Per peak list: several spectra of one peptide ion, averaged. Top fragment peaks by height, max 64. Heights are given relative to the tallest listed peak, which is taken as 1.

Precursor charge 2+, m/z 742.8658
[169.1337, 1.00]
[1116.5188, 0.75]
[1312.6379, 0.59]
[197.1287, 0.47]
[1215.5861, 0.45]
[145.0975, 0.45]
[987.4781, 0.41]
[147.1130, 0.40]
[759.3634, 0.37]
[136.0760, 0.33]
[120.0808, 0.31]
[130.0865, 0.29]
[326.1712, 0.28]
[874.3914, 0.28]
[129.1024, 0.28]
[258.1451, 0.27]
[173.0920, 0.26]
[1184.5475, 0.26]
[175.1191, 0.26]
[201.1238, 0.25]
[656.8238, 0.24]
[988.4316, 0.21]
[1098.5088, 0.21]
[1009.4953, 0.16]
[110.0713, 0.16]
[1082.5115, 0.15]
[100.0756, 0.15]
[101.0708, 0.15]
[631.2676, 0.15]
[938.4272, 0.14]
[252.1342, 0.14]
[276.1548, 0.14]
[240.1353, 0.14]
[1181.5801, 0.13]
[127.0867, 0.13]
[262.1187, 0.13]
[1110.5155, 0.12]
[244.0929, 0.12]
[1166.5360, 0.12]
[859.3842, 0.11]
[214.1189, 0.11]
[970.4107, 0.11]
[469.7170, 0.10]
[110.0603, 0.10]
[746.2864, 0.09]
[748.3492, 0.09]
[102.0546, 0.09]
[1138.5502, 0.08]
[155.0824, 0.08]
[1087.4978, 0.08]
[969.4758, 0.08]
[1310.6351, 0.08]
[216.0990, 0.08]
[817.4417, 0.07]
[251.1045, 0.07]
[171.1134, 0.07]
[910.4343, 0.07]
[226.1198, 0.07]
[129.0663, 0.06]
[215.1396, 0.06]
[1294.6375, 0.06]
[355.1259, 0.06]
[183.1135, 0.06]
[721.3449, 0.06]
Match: ATPVELDFSQVEK and a sodium ion in place of a proton (+21.982 Da), position not fixed by the fragments
Conf.: near certain
From protein: Transcription termination/antitermination protein NusG (nusG, P0AFG0)
Location: 168-180
Taxon: Escherichia coli
Annotation:
169.1337  internal PV-CO
1116.5188  y9
1312.6379  y11
197.1287  internal PV
1215.5861  y10
145.0975  a2
987.4781  y8
147.1130  y1
759.3634  y6
120.0808  Imm-F
130.0865  y1-NH3
326.1712  internal PVE
874.3914  y7
129.1024  y1-H2O
173.0920  b2
656.8238  y11^2
1098.5088  y9-H2O
101.0708  Imm-Q
252.1342  b3-H2O
102.0546  Imm-E
155.0824  b2-H2O
216.0990  internal SQ
251.1045  internal VE[Cation:Na]
1294.6375  y11-H2O

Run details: organism=Escherichia coli. The experiment used HCD for fragmentation.